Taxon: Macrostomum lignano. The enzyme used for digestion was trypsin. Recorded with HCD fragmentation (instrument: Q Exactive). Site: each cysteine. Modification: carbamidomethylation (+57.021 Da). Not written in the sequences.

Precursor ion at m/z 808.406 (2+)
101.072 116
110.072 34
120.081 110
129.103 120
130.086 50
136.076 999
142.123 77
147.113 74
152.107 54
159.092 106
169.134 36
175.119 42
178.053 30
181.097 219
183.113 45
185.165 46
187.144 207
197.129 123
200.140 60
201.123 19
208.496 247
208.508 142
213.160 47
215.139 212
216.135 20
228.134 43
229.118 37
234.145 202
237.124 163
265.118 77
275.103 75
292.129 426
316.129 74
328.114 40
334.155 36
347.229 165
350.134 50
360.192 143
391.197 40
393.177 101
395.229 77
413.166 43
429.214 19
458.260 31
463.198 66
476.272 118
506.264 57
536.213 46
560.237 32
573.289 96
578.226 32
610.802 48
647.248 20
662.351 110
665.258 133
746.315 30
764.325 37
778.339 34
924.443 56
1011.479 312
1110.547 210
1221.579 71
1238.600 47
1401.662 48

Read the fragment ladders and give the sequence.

For precursor m/z 808.406 and charge 2+: neutral mass 1614.797 Da.

We read the y series from the C-terminus, starting from water plus a proton (19.018):
y1 147.113: +128.095 = K
y2 234.145: +87.032 = S
y3 347.229: +113.084 = L/I
y4 476.272: +129.043 = E
y5 662.351: +186.079 = W
y7 924.443: +262.092 = possibly D + F, or M + M
y8 1011.479: +87.036 = S
y9 1110.547: +99.068 = V
y10 1238.600: +128.053 = Q
y11 1401.662: +163.062 = Y
Mass difference, last y ion to MH+: 214.14 = possibly L/I + T

We read the b series from the N-terminus, starting from a proton (1.007):
b2 215.139: +214.132 = possibly L/I + T
b4 506.264: +291.125 = possibly Q + Y

Putting the steps together: {214.132}YQVS{262.092}WELSK. This is not a full sequence. Mass does not tell L from I, so L stands for either.

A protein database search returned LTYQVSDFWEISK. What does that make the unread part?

The gap of 214.132 is LT, calculated 214.132.
The gap of 262.092 is DF, calculated 262.095.
Calculated mass 1614.793 Da; observed 1614.797 Da.

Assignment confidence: very strong, 99%
Labelled peaks:
136.076 immonium Y
292.129 YQ internal
1011.479 y8
215.139 b2
1110.547 y9
187.144 a2
234.145 y2
347.229 y3
237.124 TY-28 internal
360.192 b3-18
197.129 b2-18
129.103 y1-18
476.272 y4
101.072 immonium Q
662.351 y5
120.081 immonium F
159.092 immonium W
393.177 TYQ internal
265.118 TY internal
147.113 y1
316.129 WE internal
1221.579 y10-17
463.198 FWE internal
200.140 QV-28 internal
506.264 b4
924.443 y7
130.086 y1-17
350.134 SDF internal
610.802 y10-18^2+
1401.662 y11
1238.600 y10
536.213 SDFW internal
183.113 IS-18 internal
228.134 QV internal
391.197 YQV internal
334.155 FW internal
578.226 DFWE internal
458.260 y4-18
216.135 y2-18
429.214 WEI internal
201.123 IS internal